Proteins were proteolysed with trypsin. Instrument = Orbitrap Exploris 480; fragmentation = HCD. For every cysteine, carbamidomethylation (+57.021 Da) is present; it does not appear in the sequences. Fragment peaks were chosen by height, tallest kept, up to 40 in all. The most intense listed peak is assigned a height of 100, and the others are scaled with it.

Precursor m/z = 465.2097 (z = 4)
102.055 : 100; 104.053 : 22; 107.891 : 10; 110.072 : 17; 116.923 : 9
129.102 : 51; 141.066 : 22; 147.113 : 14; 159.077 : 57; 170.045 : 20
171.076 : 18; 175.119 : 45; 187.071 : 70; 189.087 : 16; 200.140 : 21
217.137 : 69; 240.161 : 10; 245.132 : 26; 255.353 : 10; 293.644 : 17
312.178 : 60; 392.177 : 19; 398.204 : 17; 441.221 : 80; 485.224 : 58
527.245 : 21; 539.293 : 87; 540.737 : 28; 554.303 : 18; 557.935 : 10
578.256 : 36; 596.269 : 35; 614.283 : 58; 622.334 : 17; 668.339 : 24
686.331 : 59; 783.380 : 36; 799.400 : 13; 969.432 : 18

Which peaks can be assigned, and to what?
[(175.119, "y1"), (312.178, "y2"), (441.221, "y3"), (554.303, "y4"), (783.380, "y6"), (969.432, "y8"), (485.224, "y8++"), (578.256, "y10++"), (540.737, "y9-H2O++"), (398.204, "b4-H2O"), (527.245, "b5-H2O"), (614.283, "b6-H2O"), (102.055, "a1"), (189.087, "a2"), (141.066, "internal SA-H2O"), (159.077, "internal SA"), (187.071, "internal GE"), (200.140, "internal AK"), (110.072, "Imm-H")]

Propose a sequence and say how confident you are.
{"ESAKESAGEGEDNIEHR": "very high"}